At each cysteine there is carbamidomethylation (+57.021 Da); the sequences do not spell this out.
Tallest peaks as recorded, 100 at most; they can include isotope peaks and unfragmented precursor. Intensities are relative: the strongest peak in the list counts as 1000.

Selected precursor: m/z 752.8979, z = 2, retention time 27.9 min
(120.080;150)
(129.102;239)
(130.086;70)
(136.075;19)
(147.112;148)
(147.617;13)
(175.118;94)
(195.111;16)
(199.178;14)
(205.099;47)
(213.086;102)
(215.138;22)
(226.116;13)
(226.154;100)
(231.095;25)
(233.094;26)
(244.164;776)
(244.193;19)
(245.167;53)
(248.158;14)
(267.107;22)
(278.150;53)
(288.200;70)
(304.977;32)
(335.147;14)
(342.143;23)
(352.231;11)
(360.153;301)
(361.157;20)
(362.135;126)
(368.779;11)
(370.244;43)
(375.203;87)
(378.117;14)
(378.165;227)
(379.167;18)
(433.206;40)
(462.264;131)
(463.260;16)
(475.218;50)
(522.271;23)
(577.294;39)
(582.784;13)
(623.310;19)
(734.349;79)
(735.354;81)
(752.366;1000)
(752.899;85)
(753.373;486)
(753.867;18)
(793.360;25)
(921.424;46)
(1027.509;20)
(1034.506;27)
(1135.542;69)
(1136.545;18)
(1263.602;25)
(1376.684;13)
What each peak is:
- 175.118: y1 +R
- 288.200: y2 +L
- 462.264: y4 +SS
- 577.294: y5 +N(deam)
- 793.360: y7 +SE
- 921.424: y8 +Q
- 1034.506: y9 +L
- 1135.542: y10 +T
- 1263.602: y11 +Q
- 1376.684: y12 +L
- 370.244: b3 +KLQ
- 522.271: b9++
- 623.310: y11-H2O++
- 352.231: b3-H2O
- 752.899: prec++
- 1136.545: y10 M+1
Candidate: KLQTLQSEN(deam)SSLR [secure, 99%]
Molecular formula: C62H109N19O24
Calculated mass: 1503.7893 Da
Intensity explained: 14%
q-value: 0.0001
Protein's organism: Mus musculus
Neutral mass: 1503.781 Da

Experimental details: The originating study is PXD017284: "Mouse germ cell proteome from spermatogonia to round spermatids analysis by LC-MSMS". Sample from Mus musculus. Sample details: material: male germ cells; fraction: fraction 1. For digestion, trypsin was used. Spectra were recorded on Q Exactive HF using HCD fragmentation.